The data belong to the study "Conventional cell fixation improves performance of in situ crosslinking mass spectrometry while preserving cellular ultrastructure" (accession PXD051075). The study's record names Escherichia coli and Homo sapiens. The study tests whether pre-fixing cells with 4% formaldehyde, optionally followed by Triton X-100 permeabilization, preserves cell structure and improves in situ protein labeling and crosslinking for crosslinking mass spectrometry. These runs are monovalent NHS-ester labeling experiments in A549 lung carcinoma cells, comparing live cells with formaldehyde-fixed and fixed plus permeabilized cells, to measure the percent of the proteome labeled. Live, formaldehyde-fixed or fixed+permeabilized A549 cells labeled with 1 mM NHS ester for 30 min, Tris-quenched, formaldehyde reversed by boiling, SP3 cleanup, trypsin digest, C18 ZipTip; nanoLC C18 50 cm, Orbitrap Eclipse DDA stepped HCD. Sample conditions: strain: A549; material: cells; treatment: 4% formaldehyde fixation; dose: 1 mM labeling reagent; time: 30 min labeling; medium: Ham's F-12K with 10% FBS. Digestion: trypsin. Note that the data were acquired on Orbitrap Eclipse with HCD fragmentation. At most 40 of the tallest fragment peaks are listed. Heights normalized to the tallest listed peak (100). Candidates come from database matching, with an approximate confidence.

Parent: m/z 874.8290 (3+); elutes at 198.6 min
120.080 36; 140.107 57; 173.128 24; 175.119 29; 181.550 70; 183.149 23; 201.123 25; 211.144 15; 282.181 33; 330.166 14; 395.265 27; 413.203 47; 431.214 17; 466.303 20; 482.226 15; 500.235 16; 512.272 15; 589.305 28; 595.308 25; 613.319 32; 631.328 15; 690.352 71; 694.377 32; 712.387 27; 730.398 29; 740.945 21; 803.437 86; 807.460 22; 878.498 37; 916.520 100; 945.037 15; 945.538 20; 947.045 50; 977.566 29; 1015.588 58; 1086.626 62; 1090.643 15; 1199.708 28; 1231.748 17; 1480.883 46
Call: SLETSLVPLSDPK(+56.03)LAVLITNSNVR [90%]
Mods: propionylation on K13 | Error: +0.5 ppm | Matched intensity: 72% | Bonds covered: 14 of 23
Peak assignments: 175.119 -> y1, 589.305 -> y5, 690.352 -> y6, 803.437 -> y7, 916.520 -> y8, 1015.588 -> y9, 1086.626 -> y10, 1199.708 -> y11, 1480.883 -> y13, 740.945 -> y13^2+, 947.045 -> y17^2+, 201.123 -> b2, 330.166 -> b3, 431.214 -> b4, 631.328 -> b6, 730.398 -> b7, 712.387 -> b13^2+, 413.203 -> b4-H2O, 500.235 -> b5-H2O, 613.319 -> b6-H2O, 173.128 -> a2, 183.149 -> PL-CO internal, 211.144 -> PL internal, 282.181 -> PK(+56.03) internal, 395.265 -> PK(+56.03)L internal, 466.303 -> PK(+56.03)LA internal, 694.377 -> PLSDPK(+56.03) internal